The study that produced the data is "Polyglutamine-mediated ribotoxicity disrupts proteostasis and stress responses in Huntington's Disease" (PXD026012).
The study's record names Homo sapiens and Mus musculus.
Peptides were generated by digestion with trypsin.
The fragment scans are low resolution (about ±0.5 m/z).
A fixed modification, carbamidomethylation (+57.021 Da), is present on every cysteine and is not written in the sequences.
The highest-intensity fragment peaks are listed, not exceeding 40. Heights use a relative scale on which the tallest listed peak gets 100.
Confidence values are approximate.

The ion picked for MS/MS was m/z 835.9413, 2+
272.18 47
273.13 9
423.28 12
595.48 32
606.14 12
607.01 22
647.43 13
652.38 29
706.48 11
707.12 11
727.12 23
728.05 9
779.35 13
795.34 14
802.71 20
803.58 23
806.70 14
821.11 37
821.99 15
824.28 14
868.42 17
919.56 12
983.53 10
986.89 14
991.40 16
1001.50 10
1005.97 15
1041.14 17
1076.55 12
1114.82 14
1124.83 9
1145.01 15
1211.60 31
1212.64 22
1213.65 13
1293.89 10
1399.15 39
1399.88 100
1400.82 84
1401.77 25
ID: (+43.01)-IGDFIDVSEGPLIPR [0.35] / something else [0.65]
Matched peaks:
m/z 272.18: y2
m/z 595.48: y5
m/z 652.38: y6
m/z 868.42: y8
m/z 803.58: b7
m/z 1076.55: b10
m/z 1399.88: b13
m/z 1001.50: b9-H2O
m/z 1400.82: b13 isotope